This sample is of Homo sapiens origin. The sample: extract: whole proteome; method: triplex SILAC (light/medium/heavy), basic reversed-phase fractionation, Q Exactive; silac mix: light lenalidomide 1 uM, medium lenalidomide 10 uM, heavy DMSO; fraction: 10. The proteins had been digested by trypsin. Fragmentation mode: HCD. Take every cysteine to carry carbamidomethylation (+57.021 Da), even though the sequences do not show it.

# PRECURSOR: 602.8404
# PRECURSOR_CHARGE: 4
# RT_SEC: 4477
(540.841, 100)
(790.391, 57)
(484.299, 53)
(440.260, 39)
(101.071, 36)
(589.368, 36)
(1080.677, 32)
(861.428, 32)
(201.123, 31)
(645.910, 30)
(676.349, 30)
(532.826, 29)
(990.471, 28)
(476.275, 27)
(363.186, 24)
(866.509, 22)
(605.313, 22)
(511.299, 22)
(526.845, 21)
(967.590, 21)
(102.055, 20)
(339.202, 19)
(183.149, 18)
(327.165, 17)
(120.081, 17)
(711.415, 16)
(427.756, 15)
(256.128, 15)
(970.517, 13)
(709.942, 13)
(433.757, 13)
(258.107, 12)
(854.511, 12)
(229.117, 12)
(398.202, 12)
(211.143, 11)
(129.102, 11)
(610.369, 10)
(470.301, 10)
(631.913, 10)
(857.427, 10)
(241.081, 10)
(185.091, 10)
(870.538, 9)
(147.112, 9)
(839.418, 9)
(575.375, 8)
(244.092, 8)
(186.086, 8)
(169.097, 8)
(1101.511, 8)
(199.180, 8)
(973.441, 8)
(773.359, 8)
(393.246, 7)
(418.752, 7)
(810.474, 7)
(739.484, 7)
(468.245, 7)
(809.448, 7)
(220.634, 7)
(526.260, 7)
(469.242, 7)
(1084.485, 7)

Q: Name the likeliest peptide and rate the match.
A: VRKLELDILPLQEANAELSEK - 0.99

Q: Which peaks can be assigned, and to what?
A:
m/z 147.112: y(1)
m/z 363.186: y(3)
m/z 476.275: y(4)
m/z 605.313: y(5)
m/z 676.349: y(6)
m/z 790.391: y(7)
m/z 861.428: y(8)
m/z 990.471: y(9)
m/z 739.484: b(6)
m/z 854.511: b(7)
m/z 427.756: b(7)++
m/z 967.590: b(8)
m/z 484.299: b(8)++
m/z 1080.677: b(9)
m/z 540.841: b(9)++
m/z 589.368: b(10)++
m/z 393.246: b(10)+++
m/z 645.910: b(11)++
m/z 709.942: b(12)++
m/z 129.102: y(1)-H2O
m/z 773.359: y(7)-NH3
m/z 973.441: y(9)-NH3
m/z 1101.511: y(10)-NH3
m/z 120.081: b(2)-NH3++
m/z 418.752: b(7)-H2O++
m/z 183.149: LP-CO internal
m/z 186.086: AN internal
m/z 201.123: LS internal
m/z 211.143: LP internal
m/z 229.117: LD internal
m/z 258.107: QE internal
m/z 339.202: PLQ internal
m/z 468.245: PLQE internal
m/z 101.071: imm Q
m/z 102.055: imm E